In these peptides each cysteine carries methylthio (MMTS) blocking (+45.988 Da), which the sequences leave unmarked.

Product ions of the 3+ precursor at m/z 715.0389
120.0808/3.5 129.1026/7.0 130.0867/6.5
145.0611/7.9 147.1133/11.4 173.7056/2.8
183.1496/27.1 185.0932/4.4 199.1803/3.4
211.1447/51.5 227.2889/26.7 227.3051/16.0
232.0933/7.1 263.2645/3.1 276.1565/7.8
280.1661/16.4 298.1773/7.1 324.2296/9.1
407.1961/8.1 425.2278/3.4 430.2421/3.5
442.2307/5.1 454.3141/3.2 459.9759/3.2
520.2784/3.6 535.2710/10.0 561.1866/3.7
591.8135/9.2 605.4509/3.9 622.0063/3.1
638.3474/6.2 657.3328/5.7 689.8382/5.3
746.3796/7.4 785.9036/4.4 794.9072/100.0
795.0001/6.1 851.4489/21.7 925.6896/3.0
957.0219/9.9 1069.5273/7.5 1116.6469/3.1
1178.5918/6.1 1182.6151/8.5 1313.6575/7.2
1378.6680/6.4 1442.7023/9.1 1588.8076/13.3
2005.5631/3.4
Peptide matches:
#1 SGSPLIPLAEFREPEIMEK (high)
Modified residues: none
Monoisotopic mass: 2142.1031 Da
Precursor error: -3.8 ppm
Explained intensity: 68%
Backbone bonds with an ion: 11 of 18
Measured neutral mass: 2142.095 Da
Interpreted peaks: 147.1133 is y1, 276.1565 is y2, 407.1961 is y3, 520.2784 is y4, 746.3796 is y6, 1178.5918 is y9, 1378.6680 is y11, 689.8382 is y11++, 1588.8076 is y13, 794.9072 is y13++, 851.4489 is y14++, 145.0611 is b2, 232.0933 is b3, 442.2307 is b5, 129.1026 is y1-H2O, 130.0867 is y1-NH3, 785.9036 is y13-H2O++, 183.1496 is int(PL-CO), 185.0932 is int(SP), 211.1447 is int(PL), 280.1661 is int(SPL-H2O), 298.1773 is int(SPL), 324.2296 is int(PLI), 120.0808 is F immonium

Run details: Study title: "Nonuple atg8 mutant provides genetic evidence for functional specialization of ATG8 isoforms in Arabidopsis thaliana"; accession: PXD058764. Species: Arabidopsis thaliana. Recorded for this sample: strain: Col-0; material: seedlings, 7-day-old; extract: streptavidin pull-down of biotinylated proteins, on-bead trypsin digest. Enzyme: trypsin. The fragmentation method was HCD, and the measurements were made on Orbitrap Exploris 480.